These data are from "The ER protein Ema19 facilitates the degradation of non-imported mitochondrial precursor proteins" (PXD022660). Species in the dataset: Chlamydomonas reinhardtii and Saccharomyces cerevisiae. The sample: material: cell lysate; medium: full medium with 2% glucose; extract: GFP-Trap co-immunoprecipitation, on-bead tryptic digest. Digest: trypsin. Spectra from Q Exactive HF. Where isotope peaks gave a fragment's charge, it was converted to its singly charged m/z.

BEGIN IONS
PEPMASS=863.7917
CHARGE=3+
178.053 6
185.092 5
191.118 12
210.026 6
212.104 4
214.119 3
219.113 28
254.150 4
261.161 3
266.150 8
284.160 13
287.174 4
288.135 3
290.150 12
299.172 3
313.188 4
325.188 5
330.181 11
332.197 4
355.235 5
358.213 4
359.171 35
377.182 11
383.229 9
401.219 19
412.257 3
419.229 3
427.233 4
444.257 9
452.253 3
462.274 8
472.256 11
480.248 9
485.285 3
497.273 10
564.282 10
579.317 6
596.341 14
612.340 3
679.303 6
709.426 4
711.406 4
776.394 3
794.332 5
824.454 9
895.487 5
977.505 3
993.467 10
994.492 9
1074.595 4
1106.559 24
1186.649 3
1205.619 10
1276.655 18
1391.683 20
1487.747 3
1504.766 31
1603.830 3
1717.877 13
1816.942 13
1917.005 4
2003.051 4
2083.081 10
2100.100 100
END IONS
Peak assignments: 564.282 = y5, 679.303 = y6, 794.332 = y7, 993.467 = y9, 1106.559 = y10, 1205.619 = y11, 1276.655 = y12, 1391.683 = y13, 1504.766 = y14, 1603.830 = y15, 1717.877 = y16, 1816.942 = y17, 2003.051 = y19, 2100.100 = y20, 219.113 = b2, 290.150 = b3, 377.182 = b4, 1487.747 = y14-NH3, 2083.081 = y20-NH3, 359.171 = b4-H2O, 472.256 = b5-H2O, 191.118 = a2, 185.092 = internal PS, 214.119 = internal VN, 266.150 = internal PSV-H2O, 284.160 = internal PSV, 313.188 = internal VVN, 383.229 = internal PSVV, 412.257 = internal VVNV, 497.273 = internal PSVVN, 596.341 = internal PSVVNV
Candidates:
- FAASIPSVVNVLDAVIKADDTMNAK, 0.99
PTMs: none
Chemical formula: C114H189N29O37S
Calculated mass: 2588.3520 Da
Precursor mass error: +0.5 ppm
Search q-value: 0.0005
Neutral mass: 2588.353 Da
Order taken from the database: F1-A2, S7-V8, K17-A18, T21-K25